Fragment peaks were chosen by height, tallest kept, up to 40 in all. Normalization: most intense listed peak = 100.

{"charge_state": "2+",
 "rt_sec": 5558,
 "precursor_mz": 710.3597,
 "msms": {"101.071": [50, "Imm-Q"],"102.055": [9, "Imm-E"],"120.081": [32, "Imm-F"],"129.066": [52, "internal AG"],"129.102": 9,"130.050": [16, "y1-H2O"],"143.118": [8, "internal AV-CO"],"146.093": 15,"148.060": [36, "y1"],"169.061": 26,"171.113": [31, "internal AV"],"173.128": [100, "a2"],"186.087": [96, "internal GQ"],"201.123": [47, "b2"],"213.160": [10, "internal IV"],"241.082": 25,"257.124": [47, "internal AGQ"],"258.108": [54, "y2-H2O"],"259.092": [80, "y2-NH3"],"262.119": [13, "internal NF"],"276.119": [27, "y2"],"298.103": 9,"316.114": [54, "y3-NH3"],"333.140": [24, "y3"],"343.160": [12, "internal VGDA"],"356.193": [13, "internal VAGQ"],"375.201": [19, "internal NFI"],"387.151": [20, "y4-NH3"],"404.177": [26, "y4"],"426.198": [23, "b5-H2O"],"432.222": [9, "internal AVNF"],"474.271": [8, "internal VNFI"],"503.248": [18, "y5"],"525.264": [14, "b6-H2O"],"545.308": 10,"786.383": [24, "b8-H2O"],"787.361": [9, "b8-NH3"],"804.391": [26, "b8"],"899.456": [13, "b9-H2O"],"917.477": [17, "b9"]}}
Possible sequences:
- TVGDAVNFIVAGQE 99%
Molecular formula: C62H98N16O22; Error: +0.5 ppm; Explained intensity: 92%; Backbone bonds with an ion: 7 of 13; Residues whose order the peaks leave open: T1-V2, G3-F8

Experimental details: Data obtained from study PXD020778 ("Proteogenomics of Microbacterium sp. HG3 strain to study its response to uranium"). In terms of species, the sample is from Microbacterium sp. Sample details: strain: HG3. Protease used: trypsin. Spectrometer: Q Exactive HF.